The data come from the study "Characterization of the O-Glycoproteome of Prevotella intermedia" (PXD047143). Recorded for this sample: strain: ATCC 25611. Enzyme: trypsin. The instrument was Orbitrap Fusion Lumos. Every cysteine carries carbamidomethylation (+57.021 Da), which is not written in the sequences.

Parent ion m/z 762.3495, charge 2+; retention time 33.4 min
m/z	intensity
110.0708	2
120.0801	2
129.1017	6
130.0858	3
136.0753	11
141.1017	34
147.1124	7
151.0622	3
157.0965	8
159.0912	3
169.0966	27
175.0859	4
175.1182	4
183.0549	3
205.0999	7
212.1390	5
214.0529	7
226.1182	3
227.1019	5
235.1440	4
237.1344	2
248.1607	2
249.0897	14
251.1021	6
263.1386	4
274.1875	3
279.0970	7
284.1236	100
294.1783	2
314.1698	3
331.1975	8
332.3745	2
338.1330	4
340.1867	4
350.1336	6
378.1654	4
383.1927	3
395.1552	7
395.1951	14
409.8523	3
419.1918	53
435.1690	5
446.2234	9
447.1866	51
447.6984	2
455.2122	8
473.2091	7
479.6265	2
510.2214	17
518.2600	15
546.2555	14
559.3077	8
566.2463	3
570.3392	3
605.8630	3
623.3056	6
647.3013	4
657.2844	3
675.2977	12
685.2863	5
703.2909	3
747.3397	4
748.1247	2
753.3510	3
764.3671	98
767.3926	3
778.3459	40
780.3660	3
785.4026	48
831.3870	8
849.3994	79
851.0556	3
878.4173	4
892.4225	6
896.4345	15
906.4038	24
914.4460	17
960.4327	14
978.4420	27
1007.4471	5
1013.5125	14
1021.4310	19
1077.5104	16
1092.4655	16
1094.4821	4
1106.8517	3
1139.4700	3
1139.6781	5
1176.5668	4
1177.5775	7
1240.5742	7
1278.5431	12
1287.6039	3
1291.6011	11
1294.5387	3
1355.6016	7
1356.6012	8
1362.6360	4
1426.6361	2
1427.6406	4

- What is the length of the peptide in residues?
  13 residues in total.

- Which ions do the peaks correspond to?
  284.1236: b3
849.3994: y7
419.1918: a4
447.1866: b4
785.4026: y7-64
141.1017: a2
169.0966: b2
978.4420: y8
510.2214: y4
914.4460: y8-64
1077.5104: y9
518.2600: a5
395.1951: y3
249.0897: internal M(ox)T
1013.5125: y9-64
960.4327: y8-18
546.2555: b5
675.2977: b6
136.0753: imm(Y)
1291.6011: y11-64
446.2234: y4-64
455.2122: internal VEPE
1356.6012: y11 isotope
831.3870: y7-18
331.1975: y3-64
559.3077: y5-64
1240.5742: y10
147.1124: y1
1355.6016: y11
279.0970: internal DY
623.3056: y5
350.1336: internal ADY
251.1021: internal DY-28
129.1017: y1-18
227.1019: internal EP
378.1654: y3-17
1427.6406: y12 isotope
1362.6360: y12-64
263.1386: internal YV
235.1440: internal YV-28
647.3013: a6
340.1867: internal PEI
703.2909: internal PEIDM(ox)T
657.2844: b6-18
130.0858: y1-17
753.3510: parent-18(2+)
248.1607: y2
1426.6361: y12

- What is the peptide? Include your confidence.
  PADYVEPEIDM(ox)TK
Probability: 99%
Alternative assignments: -